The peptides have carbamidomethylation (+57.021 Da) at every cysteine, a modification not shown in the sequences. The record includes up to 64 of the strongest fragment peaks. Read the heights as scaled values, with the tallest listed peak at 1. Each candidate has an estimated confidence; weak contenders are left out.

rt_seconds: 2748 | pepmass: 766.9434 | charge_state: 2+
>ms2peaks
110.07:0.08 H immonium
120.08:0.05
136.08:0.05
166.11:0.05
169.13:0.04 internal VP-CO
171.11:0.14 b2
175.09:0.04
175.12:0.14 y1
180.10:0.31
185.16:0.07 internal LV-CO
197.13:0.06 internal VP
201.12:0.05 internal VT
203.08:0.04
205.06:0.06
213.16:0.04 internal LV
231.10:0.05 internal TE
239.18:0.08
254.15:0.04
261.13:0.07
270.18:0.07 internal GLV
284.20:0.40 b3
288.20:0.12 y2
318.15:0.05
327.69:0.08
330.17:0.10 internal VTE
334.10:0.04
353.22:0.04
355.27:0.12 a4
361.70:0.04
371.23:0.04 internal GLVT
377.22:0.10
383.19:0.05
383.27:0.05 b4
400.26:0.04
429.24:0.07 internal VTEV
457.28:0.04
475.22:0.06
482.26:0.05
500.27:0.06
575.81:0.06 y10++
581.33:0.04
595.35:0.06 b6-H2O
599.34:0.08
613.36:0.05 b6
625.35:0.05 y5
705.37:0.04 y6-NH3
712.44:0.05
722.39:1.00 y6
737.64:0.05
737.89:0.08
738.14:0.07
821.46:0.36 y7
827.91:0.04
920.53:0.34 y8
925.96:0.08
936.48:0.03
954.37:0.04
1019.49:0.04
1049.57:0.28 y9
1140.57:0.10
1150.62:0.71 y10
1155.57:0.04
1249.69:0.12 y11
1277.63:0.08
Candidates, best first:
1. IGLVTEVVPHAELR (0.99)
Chemical formula: C69H117N19O20; Calculated mass: 1531.8722 Da; Explained intensity: 67%; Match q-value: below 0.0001; Protein's organism: Frankia alni; Neutral mass: 1531.872 Da

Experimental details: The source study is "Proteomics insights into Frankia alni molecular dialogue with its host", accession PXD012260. Species of origin: Frankia alni ACN14a. Conditions of this sample: strain: ACN14a. Digestion of the proteins employed trypsin. Which instrument? Q Exactive.